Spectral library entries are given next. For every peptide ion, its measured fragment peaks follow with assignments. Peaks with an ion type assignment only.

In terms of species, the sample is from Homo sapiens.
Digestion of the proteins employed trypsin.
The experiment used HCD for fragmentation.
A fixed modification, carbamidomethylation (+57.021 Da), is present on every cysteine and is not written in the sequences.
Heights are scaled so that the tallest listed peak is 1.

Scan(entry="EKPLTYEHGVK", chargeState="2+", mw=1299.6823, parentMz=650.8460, mz_values=[129.102, 130.086, 147.112, 183.149, 211.143, 240.133, 258.144, 303.202, 312.191, 337.186, 440.260, 450.269, 468.280, 473.750, 513.272, 519.256, 522.278, 569.302, 586.331, 604.294, 641.841, 732.365, 741.352, 815.402, 833.411, 946.497, 1025.537, 1043.548, 1154.583], intensity_values=[0.547, 0.020, 0.041, 0.117, 0.067, 0.557, 0.026, 0.043, 0.029, 0.015, 0.117, 0.020, 0.016, 0.016, 0.104, 0.014, 0.476, 0.045, 0.046, 0.017, 0.187, 0.114, 0.049, 0.019, 0.325, 0.105, 0.062, 1.000, 0.014], ann=["y(1)-18", "y(1)-17", "y(1)", "internal PL-28", "internal PL", "b(2)-18", "b(2)", "y(3)", "internal PLT", "b(3)-18", "y(4)", "b(4)-18", "b(4)", "y(8)^2+", "y(9)-18^2+", "b(9)-18^2+", "y(9)^2+", "y(5)", "y(10)^2+", "internal PLTYE", "prec-18^2+", "y(6)", "internal PLTYEH", "y(7)-18", "y(7)", "y(8)", "y(9)-18", "y(9)", "b(10)"])
Match confidence: 99%

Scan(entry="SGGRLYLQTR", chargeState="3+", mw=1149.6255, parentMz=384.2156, mz_values=[117.066, 136.075, 145.060, 158.092, 175.119, 259.139, 276.167, 358.183, 386.214, 387.199, 404.225, 443.269, 471.267, 495.277, 503.793, 517.308, 523.297, 523.792, 532.304, 606.337, 634.331, 680.369, 793.459], intensity_values=[0.045, 0.125, 0.032, 0.083, 0.220, 0.039, 0.163, 0.103, 0.042, 0.132, 0.494, 0.031, 0.048, 0.039, 0.280, 0.293, 0.033, 0.115, 1.000, 0.154, 0.326, 0.050, 0.047], ann=["a(2)", "immonium Y", "b(2)", "y(1)-17", "y(1)", "y(2)-17", "y(2)", "b(4)", "y(3)-18", "y(3)-17", "y(3)", "a(5)", "b(5)", "y(8)-17^2+", "y(8)^2+", "y(4)", "y(9)-18^2+", "y(9)-17^2+", "y(9)^2+", "a(6)", "b(6)", "y(5)", "y(6)"])
Match confidence: 99%